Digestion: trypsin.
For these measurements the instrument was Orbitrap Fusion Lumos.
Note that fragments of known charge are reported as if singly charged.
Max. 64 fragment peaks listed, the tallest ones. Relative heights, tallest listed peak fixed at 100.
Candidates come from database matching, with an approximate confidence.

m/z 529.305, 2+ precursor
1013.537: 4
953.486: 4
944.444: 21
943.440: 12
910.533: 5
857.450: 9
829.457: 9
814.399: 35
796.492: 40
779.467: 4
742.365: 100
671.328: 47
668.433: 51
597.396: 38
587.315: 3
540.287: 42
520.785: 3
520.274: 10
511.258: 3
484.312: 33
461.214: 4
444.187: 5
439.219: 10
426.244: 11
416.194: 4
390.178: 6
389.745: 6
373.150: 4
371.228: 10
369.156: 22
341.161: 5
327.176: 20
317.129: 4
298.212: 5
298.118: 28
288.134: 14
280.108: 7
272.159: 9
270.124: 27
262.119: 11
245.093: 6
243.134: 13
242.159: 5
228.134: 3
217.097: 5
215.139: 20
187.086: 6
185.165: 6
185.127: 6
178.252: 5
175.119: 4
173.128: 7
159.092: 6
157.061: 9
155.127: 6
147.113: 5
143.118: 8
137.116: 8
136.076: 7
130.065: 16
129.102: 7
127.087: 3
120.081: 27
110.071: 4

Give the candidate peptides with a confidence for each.
FNQAILVSR(+10) (confidence 99%)

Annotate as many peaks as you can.
y1 (185.127) | y2 (272.159) | y3 (371.228) | y4 (484.312) | y5 (597.396) | y6 (668.433) | y7 (796.492) | y8 (910.533) | b2 (262.119) | b3 (390.178) | b4 (461.214) | y7-NH3 (779.467) | y7-H2O++ (389.745) | b2-NH3 (245.093) | b3-NH3 (373.150) | b4-NH3 (444.187) | internal-AIL (298.212) | immonium F (120.081)

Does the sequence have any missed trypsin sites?
No, none.

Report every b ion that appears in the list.
b2, b3 and b4.

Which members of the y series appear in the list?
y1, y2, y3, y4, y5, y6, y7 and y8.

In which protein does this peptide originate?
Lysophospholipid acyltransferase LPCAT4 (LPCAT4, Q643R3), residues 164 to 172.